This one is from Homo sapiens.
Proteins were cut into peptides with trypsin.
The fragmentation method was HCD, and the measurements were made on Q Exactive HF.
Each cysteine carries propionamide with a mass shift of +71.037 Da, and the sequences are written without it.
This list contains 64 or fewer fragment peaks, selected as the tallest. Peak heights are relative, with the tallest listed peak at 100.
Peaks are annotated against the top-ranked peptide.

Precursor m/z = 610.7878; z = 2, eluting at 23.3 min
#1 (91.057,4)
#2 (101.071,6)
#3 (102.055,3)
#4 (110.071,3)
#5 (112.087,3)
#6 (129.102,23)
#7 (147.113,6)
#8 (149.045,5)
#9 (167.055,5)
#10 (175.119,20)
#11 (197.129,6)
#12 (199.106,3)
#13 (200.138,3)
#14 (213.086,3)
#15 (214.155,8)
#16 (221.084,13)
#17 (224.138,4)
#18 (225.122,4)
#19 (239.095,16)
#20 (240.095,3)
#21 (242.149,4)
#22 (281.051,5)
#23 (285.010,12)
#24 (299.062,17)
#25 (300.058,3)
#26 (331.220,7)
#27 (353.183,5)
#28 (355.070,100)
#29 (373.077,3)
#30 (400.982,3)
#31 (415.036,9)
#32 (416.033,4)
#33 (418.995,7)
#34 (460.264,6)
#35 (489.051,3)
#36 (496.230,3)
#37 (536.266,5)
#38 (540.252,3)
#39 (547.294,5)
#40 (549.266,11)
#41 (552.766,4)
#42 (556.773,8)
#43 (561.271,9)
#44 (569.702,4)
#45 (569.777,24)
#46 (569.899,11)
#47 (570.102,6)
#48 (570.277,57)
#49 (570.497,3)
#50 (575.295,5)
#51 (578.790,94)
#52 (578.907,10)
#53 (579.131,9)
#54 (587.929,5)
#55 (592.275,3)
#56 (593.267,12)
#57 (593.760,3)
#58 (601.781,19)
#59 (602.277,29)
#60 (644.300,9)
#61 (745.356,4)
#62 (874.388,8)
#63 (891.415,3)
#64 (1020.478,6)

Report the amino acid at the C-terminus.
The residue is arginine (R).

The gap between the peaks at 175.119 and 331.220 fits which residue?
The match is arginine (R): gap 156.101, residue mass 156.101.

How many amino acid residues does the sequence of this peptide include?
A total of 9 residues.

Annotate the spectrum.
175.12 (y1+ +R), 331.22 (y2+ +R), 460.26 (y3+ +E), 575.30 (y4+ +D), 242.15 (b2+ +QL), 224.14 (b2-H2O+), 225.12 (b2-NH3+), 353.18 (b3-NH3+), 101.07 (a1+), 214.16 (a2+), 578.79 (precursor-CH4SO++), 601.78 (precursor-H2O++), 602.28 (precursor-NH3++), 102.06 (imm(E)), 112.09 (imm(R-NH3))

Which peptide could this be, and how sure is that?
QLQEM(ox)DERR
Certainty: 99%

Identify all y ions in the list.
y1, y2, y3 and y4.

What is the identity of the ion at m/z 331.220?
You are looking at y2+ at m/z 331.220, which corresponds to the last 2 residues (RR), charge 1+.

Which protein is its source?
Formin-binding protein 1-like (FNBP1L, Q5T0N5), residues 214 to 222.

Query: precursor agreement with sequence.
Calculated m/z: 610.7880; error: -0.4 ppm.